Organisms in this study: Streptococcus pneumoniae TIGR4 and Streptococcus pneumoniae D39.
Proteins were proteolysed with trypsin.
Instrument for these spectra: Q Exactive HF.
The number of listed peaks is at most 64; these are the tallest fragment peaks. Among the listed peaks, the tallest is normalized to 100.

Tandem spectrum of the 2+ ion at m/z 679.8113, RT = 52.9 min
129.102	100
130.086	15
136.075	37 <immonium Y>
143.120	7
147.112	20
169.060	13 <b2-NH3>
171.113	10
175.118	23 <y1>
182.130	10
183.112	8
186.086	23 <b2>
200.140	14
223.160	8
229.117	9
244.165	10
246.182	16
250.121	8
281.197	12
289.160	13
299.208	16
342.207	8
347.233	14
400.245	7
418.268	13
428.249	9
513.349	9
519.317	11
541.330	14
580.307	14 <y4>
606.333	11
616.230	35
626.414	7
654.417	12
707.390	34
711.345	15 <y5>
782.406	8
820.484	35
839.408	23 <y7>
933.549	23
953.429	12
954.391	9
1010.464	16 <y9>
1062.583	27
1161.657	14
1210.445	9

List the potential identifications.
ANYGNGAMYIER
Posterior probability: 0.99

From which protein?
Biotin carboxylase (accC, A0A0H2ZNI3, Streptococcus pneumoniae), residues 190 to 201.

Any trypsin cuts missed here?
No missed sites.